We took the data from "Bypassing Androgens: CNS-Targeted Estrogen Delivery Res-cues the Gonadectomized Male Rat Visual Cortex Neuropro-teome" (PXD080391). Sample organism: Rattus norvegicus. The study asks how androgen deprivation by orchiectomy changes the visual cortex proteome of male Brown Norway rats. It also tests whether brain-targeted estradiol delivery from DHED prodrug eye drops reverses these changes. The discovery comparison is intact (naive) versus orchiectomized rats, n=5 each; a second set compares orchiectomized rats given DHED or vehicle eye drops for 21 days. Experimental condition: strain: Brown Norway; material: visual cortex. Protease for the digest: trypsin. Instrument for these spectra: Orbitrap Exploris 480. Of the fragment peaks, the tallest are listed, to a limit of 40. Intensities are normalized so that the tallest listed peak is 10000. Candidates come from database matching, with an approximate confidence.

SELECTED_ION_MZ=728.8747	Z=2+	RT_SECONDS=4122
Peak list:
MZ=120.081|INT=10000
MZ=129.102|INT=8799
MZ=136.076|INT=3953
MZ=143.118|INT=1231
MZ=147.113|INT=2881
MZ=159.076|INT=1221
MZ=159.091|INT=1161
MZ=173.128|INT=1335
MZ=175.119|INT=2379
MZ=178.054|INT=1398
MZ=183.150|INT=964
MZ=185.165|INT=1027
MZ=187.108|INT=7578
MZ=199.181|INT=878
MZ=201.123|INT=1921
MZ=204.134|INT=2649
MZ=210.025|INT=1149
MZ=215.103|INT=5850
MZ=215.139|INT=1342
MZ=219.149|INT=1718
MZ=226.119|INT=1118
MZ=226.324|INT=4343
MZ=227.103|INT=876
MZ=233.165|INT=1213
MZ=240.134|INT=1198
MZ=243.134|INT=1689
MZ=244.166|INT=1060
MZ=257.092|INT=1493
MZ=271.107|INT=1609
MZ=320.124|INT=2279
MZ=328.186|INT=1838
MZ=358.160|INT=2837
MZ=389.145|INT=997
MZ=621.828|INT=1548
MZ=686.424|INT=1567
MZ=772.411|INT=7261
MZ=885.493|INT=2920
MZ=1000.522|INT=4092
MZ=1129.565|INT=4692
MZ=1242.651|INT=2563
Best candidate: DVLEDIPRWEGK (very strong)
Mods: none; Chemical formula: C65H101N17O21; Explained intensity: 56%; From protein: Microtubule-associated protein 2 (Map2, P15146); Residues: 296-307
What each peak is: 129.10 y1-H2O; 147.11 y1; 159.09 imm(W); 187.11 a2; 204.13 y2; 215.10 b2; 215.14 internal LE-CO; 243.13 internal LE; 328.19 b3; 358.16 internal LED; 621.83 y10(2+); 772.41 y6; 885.49 y7; 1000.52 y8; 1129.57 y9; 1242.65 y10